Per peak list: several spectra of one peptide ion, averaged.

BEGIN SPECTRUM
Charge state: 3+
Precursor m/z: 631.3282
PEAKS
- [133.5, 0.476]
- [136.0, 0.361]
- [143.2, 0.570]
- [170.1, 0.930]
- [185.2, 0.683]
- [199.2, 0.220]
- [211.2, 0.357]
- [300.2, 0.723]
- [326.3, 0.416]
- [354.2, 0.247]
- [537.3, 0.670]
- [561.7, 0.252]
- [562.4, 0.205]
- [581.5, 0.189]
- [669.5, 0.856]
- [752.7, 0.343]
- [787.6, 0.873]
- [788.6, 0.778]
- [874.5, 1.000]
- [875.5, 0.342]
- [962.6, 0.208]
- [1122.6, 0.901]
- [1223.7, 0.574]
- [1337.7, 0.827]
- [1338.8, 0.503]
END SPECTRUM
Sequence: WLAAINTTFSHIEGGFK, 90%
Molecular formula: C89H130N22O24; Bonds covered: 7 of 16; Residues the ladder does not order: W1-L2, A3-I5, T8-F9, H11-I12, E13-K17
Assignments: 537.3 -> y5 | 787.6 -> y7 | 874.5 -> y8 | 1122.6 -> y10 | 561.7 -> y10++ | 1223.7 -> y11 | 1337.7 -> y12 | 300.2 -> b2 | 354.2 -> b3-NH3 | 875.5 -> y8 13C | 1338.8 -> y12 13C

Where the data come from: Material from Zea mays was analysed. Precursors were fragmented using HCD. Fragment tolerance: 0.5 m/z.